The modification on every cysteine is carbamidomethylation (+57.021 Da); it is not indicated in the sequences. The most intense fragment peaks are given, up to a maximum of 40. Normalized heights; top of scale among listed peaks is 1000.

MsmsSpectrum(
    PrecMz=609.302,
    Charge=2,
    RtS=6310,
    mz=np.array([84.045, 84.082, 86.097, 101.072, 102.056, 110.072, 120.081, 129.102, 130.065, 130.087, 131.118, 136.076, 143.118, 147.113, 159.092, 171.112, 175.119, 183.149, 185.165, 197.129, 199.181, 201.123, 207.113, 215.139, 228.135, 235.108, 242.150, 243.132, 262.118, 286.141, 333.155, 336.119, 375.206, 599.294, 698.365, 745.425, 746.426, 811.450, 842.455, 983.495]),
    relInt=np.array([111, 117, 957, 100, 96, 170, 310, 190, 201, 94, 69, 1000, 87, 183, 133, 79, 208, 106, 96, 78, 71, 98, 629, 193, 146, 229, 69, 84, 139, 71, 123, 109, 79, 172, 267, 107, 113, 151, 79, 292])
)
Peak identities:
86.097: imm. L/I
120.081: imm. F
136.076: imm. Y
175.119: y1
207.113: a2
235.108: b2
262.118: internal-NF
286.141: internal-GDI
336.119: internal-YGD
599.294: y4
698.365: y5
811.450: y6
983.495: y8
Candidate: AYGDIVYNFR (confidence 0.99)
Chemical formula: C57H80N14O16
Calculated monoisotopic mass: 1216.5877 Da
Matched intensity: 60%
Backbone bonds with an ion: 5 of 9

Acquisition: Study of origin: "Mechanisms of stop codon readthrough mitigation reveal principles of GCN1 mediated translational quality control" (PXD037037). Species in the dataset: Caenorhabditis elegans and Homo sapiens. Proteins were proteolysed with trypsin. Acquisition: HCD on Q Exactive HF.